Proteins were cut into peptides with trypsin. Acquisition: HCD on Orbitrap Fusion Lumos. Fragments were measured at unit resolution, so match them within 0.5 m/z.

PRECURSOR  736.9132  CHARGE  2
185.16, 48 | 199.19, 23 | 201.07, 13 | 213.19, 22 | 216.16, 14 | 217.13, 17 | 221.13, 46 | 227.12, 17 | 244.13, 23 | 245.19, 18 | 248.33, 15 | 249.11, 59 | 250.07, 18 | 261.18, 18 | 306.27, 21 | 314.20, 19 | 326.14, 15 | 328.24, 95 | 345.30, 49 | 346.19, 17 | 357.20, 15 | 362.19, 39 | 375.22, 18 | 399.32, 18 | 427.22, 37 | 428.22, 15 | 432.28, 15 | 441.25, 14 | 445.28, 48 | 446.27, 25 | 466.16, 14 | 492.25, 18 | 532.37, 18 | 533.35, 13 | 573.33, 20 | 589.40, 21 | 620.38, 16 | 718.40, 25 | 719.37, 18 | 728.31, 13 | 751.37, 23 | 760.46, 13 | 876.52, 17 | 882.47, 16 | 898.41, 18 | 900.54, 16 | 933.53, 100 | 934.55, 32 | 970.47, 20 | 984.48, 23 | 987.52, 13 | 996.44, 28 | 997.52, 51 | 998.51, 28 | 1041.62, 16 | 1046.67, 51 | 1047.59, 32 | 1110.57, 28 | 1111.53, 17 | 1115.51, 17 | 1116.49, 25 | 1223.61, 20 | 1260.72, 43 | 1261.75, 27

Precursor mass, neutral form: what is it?
Using (m/z − 1.00728) × 2, the mass is 1471.812 Da.

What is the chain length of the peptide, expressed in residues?
14 residues long.

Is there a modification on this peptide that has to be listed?
Negative.

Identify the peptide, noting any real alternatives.
1. IVDVLGDTEVALTK (99%)

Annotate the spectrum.
a2+: 185.16
b2+: 213.19
y2+: 248.33
b3+: 328.24
a4+: 399.32
b4+: 427.22
y4+: 432.28
y11++: 573.33
y8+: 876.52
y9+: 933.53
y9+ iso1: 934.55
b10+: 1041.62
y10+: 1046.67
y10+ iso1: 1047.59
y12+: 1260.72
y12+ iso1: 1261.75

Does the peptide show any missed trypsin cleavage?
No, none.

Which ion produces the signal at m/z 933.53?
The peak at m/z 933.53 is y9+: the last 9 residues (GDTEVALTK), charge 1+.